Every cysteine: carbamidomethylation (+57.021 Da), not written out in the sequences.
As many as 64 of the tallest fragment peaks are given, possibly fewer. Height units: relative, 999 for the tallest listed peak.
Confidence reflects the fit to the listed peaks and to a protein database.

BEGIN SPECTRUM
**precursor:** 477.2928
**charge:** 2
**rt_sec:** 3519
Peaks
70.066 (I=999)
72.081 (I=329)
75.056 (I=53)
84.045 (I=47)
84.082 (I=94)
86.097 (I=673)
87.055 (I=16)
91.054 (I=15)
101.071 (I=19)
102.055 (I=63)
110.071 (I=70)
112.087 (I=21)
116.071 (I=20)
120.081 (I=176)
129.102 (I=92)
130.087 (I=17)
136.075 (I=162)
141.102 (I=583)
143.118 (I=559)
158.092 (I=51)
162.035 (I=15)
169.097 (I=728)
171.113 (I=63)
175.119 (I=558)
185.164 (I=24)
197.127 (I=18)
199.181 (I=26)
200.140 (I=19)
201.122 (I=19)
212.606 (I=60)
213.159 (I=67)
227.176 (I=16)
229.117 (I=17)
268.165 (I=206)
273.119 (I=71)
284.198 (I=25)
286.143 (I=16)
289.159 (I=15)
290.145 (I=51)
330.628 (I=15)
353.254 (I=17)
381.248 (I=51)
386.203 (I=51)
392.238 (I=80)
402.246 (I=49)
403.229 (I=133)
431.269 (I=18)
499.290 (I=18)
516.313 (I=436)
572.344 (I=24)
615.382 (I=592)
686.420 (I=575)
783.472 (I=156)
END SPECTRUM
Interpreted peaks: {"y1 +R": 175.119, "y2 +D": 290.145, "y3 +I": 403.229, "y4 +L": 516.313, "y5 +V": 615.382, "y6 +A": 686.420, "y7 +P": 783.472, "y7^2+": 392.238, "b2 +GI": 171.113, "b3 +P": 268.165, "y1-NH3": 158.092, "y2-NH3": 273.119, "y3-NH3": 386.203, "y4-NH3": 499.290, "a2": 143.118, "int. PA-CO": 141.102, "int. PA": 169.097, "int. VL-CO": 185.164, "int. LI-CO": 199.181, "int. ID-CO": 201.122, "int. VL": 213.159, "int. LI": 227.176, "int. ID": 229.117, "int. AVL": 284.198, "int. IPAV": 381.248, "imm(P)": 70.066, "imm(V)": 72.081, "imm(L/I)": 86.097, "imm(R-NH3)": 112.087}
Best match: GIPAVLIDR
ID confidence: 99%
Chemical formula: C43H76N12O12; Calculated monoisotopic mass: 952.5706 Da; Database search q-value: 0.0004; Source protein: Sigma 54 interacting domain-containing protein (HYPDE_22778, N0B208); Neutral mass: 952.571 Da; Residues the ladder does not order: G1-I2

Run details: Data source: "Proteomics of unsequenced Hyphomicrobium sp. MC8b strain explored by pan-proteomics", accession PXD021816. The analysed material came from Hyphomicrobium sp. MC8b. Sample details: strain: MC8b; material: cells; medium: mineral minimal medium; time: exponential phase; genome: PRJEB40967. Cleavage enzyme: trypsin. Spectra from Q Exactive HF.